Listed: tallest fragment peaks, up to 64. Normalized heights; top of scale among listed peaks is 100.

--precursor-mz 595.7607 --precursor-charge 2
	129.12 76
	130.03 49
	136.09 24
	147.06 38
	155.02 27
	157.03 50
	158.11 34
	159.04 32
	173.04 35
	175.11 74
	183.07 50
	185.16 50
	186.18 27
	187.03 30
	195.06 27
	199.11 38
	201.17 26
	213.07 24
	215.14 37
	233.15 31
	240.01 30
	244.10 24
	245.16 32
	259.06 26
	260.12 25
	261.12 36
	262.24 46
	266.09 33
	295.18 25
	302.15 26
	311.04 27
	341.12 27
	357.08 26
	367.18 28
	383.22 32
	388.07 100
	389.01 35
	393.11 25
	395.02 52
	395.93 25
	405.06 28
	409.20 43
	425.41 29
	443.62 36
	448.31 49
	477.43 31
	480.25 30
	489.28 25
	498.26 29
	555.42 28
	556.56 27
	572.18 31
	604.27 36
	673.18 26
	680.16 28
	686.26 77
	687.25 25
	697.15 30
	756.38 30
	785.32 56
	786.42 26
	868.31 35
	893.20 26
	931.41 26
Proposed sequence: EEM(+15.99)VNYFSR [very high]
PTMs: oxidation on M3
Formula: C51H75N13O18S
Error: -0.4 ppm
Cleavages seen: 7 of 8
From protein: N-alpha-acetyltransferase 35, NatC auxiliary subunit (Naa35, Q6DKG0)
Species: Rattus norvegicus
Stretches of unproven order: none
Peak labels:
- 136.09: Imm-Y
- 175.11: y1
- 244.10: y2-H2O
- 259.06: b2
- 262.24: y2
- 388.07: b3-H2O
- 389.01: b3-H2O isotope
- 393.11: y6^2
- 409.20: y3
- 572.18: y4
- 686.26: y5
- 687.25: y5 isotope
- 785.32: y6
- 786.42: y6 isotope

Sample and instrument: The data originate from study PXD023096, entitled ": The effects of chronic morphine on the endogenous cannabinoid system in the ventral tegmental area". The sample comes from Rattus norvegicus. Instrument | Orbitrap Fusion Lumos. Fragments were measured at unit resolution, so match them within 0.5 m/z.